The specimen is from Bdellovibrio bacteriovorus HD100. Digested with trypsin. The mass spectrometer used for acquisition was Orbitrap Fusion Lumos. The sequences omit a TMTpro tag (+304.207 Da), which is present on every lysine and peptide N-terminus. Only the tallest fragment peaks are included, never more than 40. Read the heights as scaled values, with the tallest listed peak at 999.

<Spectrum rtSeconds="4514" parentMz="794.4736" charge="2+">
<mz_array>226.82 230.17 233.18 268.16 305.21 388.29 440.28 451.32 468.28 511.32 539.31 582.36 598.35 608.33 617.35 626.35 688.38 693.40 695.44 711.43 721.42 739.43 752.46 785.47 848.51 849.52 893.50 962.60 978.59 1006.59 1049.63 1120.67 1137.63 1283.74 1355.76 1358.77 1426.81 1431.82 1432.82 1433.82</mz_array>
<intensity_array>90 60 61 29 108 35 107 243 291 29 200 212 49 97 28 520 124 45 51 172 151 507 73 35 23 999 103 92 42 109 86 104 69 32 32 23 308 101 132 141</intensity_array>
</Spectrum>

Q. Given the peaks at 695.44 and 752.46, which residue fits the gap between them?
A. The difference is 57.02, which corresponds to glycine (G), residue mass 57.02.

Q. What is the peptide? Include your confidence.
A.
  YASLPGIMK - 0.99

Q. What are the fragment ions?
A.
849.52  y(5)
626.35  b(3)
739.43  b(4)
468.28  b(1)
451.32  y(1)
582.36  y(2)
539.31  b(2)
711.43  a(4)
721.42  b(4)-18
1006.59  b(7)
305.21  cleaved tag
440.28  a(1)
1120.67  y(8)
893.50  b(6)
608.33  b(3)-18
962.60  y(6)
1049.63  y(7)
752.46  y(4)
1137.63  b(8)
695.44  y(3)
598.35  a(3)
978.59  a(7)
785.47  precursor-18(2+)
511.32  a(2)
268.16  internal LPG